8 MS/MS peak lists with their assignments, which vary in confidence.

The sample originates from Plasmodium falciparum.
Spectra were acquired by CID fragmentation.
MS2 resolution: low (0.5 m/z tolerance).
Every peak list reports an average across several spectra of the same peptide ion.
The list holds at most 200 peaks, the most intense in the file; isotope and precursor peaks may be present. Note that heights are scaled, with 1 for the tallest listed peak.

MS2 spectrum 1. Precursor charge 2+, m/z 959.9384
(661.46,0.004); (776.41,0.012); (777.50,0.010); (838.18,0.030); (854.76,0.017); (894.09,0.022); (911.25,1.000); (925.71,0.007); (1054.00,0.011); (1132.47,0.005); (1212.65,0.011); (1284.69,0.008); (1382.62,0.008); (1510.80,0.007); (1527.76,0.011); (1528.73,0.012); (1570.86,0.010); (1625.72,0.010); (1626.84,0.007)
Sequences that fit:
#1 IHNNIS(ph)DEEHIKDFK	90%
Formula: C80H124N23O30P
Monoisotopic mass: 1917.8622 Da
Assigned peaks: b9+ = 1132.47, b11+ = 1382.62, b12+ = 1510.80, b13+ = 1625.72, y13-H3PO4+ = 1570.86, b6-H3PO4+ = 661.46, b7-H3PO4+ = 776.41, b11-H3PO4+ = 1284.69, b13-H3PO4+ = 1527.76, b14-H3PO4++ = 838.18, precursor-H3PO4++ = 911.25, b13-H3PO4+ iso1 = 1528.73, b13+ iso1 = 1626.84

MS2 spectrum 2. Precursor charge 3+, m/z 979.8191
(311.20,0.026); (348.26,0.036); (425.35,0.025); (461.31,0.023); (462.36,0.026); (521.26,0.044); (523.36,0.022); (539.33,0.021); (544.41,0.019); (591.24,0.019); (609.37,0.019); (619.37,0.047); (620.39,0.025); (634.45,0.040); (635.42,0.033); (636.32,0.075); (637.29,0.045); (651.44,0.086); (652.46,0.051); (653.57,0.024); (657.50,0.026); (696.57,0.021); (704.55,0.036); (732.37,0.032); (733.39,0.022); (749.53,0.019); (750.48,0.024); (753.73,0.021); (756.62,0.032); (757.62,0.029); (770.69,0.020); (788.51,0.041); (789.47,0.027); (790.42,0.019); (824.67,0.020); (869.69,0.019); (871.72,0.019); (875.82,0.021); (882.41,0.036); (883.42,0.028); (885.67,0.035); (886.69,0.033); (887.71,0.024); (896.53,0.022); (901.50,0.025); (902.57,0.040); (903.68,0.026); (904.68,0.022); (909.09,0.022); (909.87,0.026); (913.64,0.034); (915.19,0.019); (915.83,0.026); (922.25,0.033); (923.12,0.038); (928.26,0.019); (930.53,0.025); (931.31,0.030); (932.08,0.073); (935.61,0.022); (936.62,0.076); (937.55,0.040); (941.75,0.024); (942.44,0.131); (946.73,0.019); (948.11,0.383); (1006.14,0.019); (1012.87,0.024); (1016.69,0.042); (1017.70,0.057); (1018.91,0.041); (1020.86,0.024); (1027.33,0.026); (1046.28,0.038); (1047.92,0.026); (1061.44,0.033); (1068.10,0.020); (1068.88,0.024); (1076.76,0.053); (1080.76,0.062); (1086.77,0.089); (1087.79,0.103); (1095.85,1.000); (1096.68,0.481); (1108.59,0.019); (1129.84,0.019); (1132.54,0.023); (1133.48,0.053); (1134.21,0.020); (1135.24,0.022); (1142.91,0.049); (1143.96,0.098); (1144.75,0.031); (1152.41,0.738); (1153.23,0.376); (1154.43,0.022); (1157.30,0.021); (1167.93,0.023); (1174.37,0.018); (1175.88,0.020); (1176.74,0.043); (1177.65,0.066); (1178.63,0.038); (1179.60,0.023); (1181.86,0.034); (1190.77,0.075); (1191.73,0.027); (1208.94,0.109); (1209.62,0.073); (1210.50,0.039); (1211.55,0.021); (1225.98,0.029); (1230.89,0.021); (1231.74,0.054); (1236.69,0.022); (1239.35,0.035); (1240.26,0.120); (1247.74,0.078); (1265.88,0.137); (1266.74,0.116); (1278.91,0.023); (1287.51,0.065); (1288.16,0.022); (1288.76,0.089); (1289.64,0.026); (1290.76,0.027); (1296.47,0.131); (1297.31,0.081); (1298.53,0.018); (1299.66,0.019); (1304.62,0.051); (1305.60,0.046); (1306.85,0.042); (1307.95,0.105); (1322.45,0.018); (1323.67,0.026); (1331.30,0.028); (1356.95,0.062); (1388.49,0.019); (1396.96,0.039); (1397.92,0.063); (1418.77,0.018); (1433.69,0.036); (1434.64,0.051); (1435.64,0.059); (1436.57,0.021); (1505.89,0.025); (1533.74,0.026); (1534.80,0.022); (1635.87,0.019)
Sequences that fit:
#1 NLT(ph)NILPFEK(ac)IVEQC(cam)DINNVISNK	90%
Formula: C125H206N33O44PS
Monoisotopic mass: 2936.4355 Da
Assigned peaks: y3+ = 348.26, y4+ = 461.31, y7+ = 788.51, y8+ = 901.50, y11+ = 1304.62, y12+ = 1433.69, b5+ = 636.32, b3-H3PO4+ = 311.20, b6-H3PO4+ = 651.44, b11-H3PO4+ = 1307.95, y7+ iso1 = 789.47, y11+ iso1 = 1305.60

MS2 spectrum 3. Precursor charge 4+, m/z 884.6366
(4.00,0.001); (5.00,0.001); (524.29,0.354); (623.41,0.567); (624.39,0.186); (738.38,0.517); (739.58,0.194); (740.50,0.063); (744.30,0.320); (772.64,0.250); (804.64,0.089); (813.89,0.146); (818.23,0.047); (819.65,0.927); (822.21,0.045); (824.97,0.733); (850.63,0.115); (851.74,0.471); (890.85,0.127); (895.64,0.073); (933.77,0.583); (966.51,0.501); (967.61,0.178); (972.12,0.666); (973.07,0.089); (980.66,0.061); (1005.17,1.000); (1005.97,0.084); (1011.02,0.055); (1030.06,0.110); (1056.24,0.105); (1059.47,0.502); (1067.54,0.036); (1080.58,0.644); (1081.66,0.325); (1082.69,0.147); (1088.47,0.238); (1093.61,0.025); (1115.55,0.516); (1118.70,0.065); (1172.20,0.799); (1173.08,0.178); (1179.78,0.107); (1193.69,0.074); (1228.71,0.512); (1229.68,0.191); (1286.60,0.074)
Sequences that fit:
#1 S(ph)DEEDNESVKHENHVNDGNLLNVEDVYSVR	50%
#2 SDEEDNES(ph)VKHENHVNDGNLLNVEDVYSVR	45%
Assigned peaks (top candidate): y4+ = 524.29, y5+ = 623.41, y6+ = 738.38, y8+ = 966.51, y9+ = 1080.58, y10+ = 1193.69, y17++ = 972.12, y19++ = 1093.61, b17++ = 1030.06, b19++ = 1115.55, b19+++ = 744.30, b20++ = 1172.20, b21++ = 1228.71, b21+++ = 819.65, b24+++ = 933.77, b26+++ = 1005.17, b27+++ = 1059.47, b17-H3PO4++ = 980.66, b21-H3PO4++ = 1179.78, b22-H3PO4+++ = 824.97, b28+++ or b29-H3PO4+++ = 1088.47, y5+ iso1 = 624.39, y8+ iso1 = 967.61, y9+ iso1 = 1081.66

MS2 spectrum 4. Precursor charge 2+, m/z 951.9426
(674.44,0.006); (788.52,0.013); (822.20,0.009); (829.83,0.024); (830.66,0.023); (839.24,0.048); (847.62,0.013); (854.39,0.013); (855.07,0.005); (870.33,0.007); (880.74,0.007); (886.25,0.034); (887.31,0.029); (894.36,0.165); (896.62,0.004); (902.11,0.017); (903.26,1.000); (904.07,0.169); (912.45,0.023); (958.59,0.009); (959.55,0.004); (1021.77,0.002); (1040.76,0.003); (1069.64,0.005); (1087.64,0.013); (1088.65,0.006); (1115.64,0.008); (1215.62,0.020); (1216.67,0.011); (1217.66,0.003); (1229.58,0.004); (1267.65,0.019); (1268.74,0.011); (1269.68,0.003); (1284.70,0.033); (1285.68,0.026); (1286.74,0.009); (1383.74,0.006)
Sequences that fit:
#1 FMNKS(ph)KEGLNNINGEK	90%
Formula: C77H128N23O29PS
Monoisotopic mass: 1901.8707 Da
From protein: P-type sodium-transporting ATPase4 (ATP4, A0A143ZZK9)
Residues: 82-97
Assigned peaks: y12-H3PO4+ = 1284.70, precursor-H3PO4++ = 903.26, y12-H3PO4+ iso1 = 1285.68

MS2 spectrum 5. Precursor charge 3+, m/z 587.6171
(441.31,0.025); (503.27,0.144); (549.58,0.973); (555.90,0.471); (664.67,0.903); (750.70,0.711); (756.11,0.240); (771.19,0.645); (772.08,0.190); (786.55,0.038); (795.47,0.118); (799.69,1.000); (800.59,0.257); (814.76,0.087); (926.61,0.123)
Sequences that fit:
#1 YGNVS(ph)PHINDPLINK	90%
Formula: C75H118N21O26P
Monoisotopic mass: 1759.8295 Da
Assigned peaks: y8+ = 926.61, y11++ = 664.67, y13++ = 771.19, y14++ = 799.69, y7-H2O+ = 795.47, b5-H3PO4+ = 503.27, b13++ or y14-H3PO4++ = 750.70

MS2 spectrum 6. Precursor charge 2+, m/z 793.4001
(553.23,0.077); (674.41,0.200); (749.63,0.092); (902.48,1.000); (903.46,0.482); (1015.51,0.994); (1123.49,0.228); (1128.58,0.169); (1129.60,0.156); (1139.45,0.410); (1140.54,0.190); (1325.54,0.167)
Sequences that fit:
#1 NNNDIINNNISVNK	90%
Formula: C64H108N22O25
Monoisotopic mass: 1584.7856 Da
Assigned peaks: y6+ = 674.41, y8+ = 902.48, y9+ = 1015.51, y10+ = 1128.58, b10+ = 1139.45, b12+ = 1325.54, b5-H2O+ = 553.23, y8+ iso1 = 903.46, b10+ iso1 = 1140.54

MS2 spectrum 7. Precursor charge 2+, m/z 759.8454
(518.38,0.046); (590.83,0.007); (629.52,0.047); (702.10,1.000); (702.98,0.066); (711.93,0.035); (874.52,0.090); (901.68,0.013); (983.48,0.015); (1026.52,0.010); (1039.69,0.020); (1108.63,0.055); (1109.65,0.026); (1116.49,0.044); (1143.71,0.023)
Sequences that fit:
#1 YNS(ph)SINLEDQKK	45%
#2 YNSS(ph)INLEDQKK	25%
#3 Y(ph)NSSINLEDQKK	15%
Assigned peaks (top candidate): y4+ = 518.38, y7+ = 874.52, b9+ = 1116.49, y10-H3PO4+ = 1143.71, b8-H2O+ = 983.48

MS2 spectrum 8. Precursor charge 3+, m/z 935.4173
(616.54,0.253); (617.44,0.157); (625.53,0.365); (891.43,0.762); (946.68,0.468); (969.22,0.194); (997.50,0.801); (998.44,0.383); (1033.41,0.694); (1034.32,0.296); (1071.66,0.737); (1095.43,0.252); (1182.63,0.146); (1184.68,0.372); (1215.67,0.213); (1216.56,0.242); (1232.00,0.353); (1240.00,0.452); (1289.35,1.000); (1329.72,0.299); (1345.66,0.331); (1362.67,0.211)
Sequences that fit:
#1 KDTLS(ph)DEDFDTIC(cam)LYYENLNKK	40%
#2 KDT(ph)LSDEDFDTIC(cam)LYYENLNKK	25%
#3 KDTLSDEDFDT(ph)IC(cam)LYYENLNKK	20%
Assigned peaks (top candidate): y5+ = 616.54, y8+ = 1071.66, y9+ = 1184.68, y16++ = 1033.41, b17++ = 1095.43, b12-H3PO4+ = 1362.67, b20-H3PO4++ = 1216.56, b11-H3PO4++ or b5+ = 625.53, b21++ or y21-H2O++ = 1329.72